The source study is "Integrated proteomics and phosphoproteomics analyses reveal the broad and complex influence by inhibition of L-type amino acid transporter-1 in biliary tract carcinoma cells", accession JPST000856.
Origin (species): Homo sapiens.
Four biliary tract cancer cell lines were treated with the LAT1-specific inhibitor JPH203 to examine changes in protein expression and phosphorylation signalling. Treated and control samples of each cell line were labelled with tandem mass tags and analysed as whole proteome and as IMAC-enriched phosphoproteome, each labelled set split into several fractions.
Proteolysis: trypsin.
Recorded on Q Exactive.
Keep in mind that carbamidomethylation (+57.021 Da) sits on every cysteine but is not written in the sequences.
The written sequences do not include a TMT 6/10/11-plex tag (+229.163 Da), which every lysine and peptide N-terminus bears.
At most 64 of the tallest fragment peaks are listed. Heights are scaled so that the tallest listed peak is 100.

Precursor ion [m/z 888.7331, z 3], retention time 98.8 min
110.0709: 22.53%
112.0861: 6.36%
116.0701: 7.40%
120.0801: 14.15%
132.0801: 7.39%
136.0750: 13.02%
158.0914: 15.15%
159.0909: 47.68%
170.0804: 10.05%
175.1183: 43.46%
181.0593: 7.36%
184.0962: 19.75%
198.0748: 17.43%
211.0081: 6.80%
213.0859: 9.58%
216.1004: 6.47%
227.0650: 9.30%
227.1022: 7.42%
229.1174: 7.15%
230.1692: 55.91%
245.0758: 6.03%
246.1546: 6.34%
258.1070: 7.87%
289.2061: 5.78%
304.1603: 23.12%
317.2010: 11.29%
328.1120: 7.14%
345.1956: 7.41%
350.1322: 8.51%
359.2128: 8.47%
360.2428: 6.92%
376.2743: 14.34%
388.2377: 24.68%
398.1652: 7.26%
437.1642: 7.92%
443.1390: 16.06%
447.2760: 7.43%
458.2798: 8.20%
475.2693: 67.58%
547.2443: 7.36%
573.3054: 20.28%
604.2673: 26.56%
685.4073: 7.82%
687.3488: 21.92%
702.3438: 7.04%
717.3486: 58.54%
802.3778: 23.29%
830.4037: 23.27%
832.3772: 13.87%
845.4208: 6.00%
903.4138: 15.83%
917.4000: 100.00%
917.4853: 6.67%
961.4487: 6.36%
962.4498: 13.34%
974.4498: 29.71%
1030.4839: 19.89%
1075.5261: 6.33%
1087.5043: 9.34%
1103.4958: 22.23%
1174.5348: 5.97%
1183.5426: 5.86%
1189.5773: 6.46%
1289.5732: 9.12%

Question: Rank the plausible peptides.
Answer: SASPDDDLGSSNWEAADLGNEER (prob. 99%)

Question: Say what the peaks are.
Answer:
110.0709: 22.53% ?
112.0861: 6.36% imm R-NH3
116.0701: 7.40% ?
120.0801: 14.15% ?
132.0801: 7.39% ?
136.0750: 13.02% ?
158.0914: 15.15% y1-NH3
159.0909: 47.68% imm W
170.0804: 10.05% ?
175.1183: 43.46% y1
181.0593: 7.36% ?
184.0962: 19.75% ?
198.0748: 17.43% ?
211.0081: 6.80% ?
213.0859: 9.58% internal-PD
216.1004: 6.47% ?
227.0650: 9.30% ?
227.1022: 7.42% ?
229.1174: 7.15% internal-DL
230.1692: 55.91% intact tag
245.0758: 6.03% ?
246.1546: 6.34% ?
258.1070: 7.87% internal-AAD
289.2061: 5.78% a1
304.1603: 23.12% y2
317.2010: 11.29% b1
328.1120: 7.14% internal-PDD
345.1956: 7.41% ?
350.1322: 8.51% ?
359.2128: 8.47% ?
360.2428: 6.92% a2
376.2743: 14.34% ?
388.2377: 24.68% b2
398.1652: 7.26% ?
437.1642: 7.92% ?
443.1390: 16.06% internal-PDDD
447.2760: 7.43% a3
458.2798: 8.20% ?
475.2693: 67.58% b3
547.2443: 7.36% y4
573.3054: 20.28% ?
604.2673: 26.56% y5
685.4073: 7.82% ?
687.3488: 21.92% b5
702.3438: 7.04% ?
717.3486: 58.54% y6
802.3778: 23.29% b6
830.4037: 23.27% ?
832.3772: 13.87% y7
845.4208: 6.00% ?
903.4138: 15.83% y8
917.4000: 100.00% b7
917.4853: 6.67% ?
961.4487: 6.36% ?
962.4498: 13.34% ?
974.4498: 29.71% y9
1030.4839: 19.89% b8
1075.5261: 6.33% ?
1087.5043: 9.34% b9
1103.4958: 22.23% y10
1174.5348: 5.97% b10
1183.5426: 5.86% ?
1189.5773: 6.46% ?
1289.5732: 9.12% y11

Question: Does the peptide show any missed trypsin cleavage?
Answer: Zero missed sites.